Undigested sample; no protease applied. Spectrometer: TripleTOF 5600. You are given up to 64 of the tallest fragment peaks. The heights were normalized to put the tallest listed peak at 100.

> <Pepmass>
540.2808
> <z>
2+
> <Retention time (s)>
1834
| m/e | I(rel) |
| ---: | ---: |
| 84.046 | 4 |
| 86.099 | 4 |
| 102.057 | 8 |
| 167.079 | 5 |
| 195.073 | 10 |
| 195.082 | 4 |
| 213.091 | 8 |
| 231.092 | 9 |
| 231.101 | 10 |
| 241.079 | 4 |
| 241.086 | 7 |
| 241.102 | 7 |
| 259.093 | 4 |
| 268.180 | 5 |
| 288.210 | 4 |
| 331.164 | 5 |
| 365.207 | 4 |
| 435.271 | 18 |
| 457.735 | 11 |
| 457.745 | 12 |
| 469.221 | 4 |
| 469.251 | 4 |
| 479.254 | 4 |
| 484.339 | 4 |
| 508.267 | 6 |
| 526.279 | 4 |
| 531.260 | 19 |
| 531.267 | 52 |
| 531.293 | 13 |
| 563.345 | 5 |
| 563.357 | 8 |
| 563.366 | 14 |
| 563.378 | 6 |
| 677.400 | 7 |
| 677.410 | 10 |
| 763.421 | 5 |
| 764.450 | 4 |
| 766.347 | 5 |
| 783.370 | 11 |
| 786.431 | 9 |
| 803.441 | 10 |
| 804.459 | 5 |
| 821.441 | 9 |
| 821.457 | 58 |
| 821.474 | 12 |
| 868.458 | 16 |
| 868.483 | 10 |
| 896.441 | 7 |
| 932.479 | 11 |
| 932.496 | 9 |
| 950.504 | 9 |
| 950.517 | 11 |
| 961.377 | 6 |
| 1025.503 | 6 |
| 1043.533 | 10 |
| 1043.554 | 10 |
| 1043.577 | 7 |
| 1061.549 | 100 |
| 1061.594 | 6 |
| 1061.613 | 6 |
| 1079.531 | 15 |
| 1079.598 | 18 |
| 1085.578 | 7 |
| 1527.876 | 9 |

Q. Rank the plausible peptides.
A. EEGSNKRLF - 0.99

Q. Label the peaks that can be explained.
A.
435.271	y3 +RLF
563.366	y4 +K
677.410	y5 +N
764.450	y6 +S
821.457	y7 +G
950.504	y8 +E
259.093	b2 +EE
457.735	b8^2+
803.441	y7-H2O
932.496	y8-H2O
241.079	b2-H2O
783.370	b7-H2O
231.101	a2
531.267	parent-H2O^2+
86.099	imm(L/I)

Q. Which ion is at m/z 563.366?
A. The ion y4 accounts for m/z 563.366: the last 4 residues (KRLF), charge 1+.

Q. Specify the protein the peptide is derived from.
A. Proteasome subunit alpha type-3 (PSMA3, P25788), residues 60 to 68.

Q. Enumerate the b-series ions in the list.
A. b2 and b8.

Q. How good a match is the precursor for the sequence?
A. m/z (calc) = 540.2776; error = +5.9 ppm.